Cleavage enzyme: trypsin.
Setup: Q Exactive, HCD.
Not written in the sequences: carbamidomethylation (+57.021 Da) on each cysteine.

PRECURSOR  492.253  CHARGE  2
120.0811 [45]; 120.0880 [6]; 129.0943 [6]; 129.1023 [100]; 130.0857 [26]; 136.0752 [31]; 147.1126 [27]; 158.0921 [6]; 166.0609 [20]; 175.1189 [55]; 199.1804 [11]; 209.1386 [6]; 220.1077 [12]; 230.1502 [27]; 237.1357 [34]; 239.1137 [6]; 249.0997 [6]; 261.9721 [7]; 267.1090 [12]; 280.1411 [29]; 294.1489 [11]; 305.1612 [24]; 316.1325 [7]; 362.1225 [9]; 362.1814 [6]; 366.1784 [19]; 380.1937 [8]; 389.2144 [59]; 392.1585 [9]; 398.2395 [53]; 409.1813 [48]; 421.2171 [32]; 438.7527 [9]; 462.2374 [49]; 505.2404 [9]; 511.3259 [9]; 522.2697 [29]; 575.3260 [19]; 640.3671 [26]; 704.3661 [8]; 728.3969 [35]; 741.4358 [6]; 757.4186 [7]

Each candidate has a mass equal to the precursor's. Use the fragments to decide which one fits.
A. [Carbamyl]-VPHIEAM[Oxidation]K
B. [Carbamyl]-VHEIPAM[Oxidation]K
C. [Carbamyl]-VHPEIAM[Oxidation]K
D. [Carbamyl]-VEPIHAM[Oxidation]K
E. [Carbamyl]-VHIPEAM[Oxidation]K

Answer B: [Carbamyl]-VHEIPAM[Oxidation]K. b and y ions matched in the spectrum: 3 for A, 9 for B, 5 for C, 3 for D and 5 for E.

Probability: 90%
Peak annotations:
- 147.1126: y1
- 294.1489: y2
- 462.2374: y4
- 575.3260: y5
- 704.3661: y6
- 421.2171: y7(2+)
- 280.1411: b2
- 409.1813: b3
- 522.2697: b4
- 129.1023: y1-18
- 130.0857: y1-17
- 230.1502: y2-64
- 398.2395: y4-64
- 511.3259: y5-64
- 640.3671: y6-64
- 389.2144: y7-64(2+)
- 316.1325: PAM[Oxidation] internal
- 362.1814: HEI-18 internal
- 380.1937: HEI internal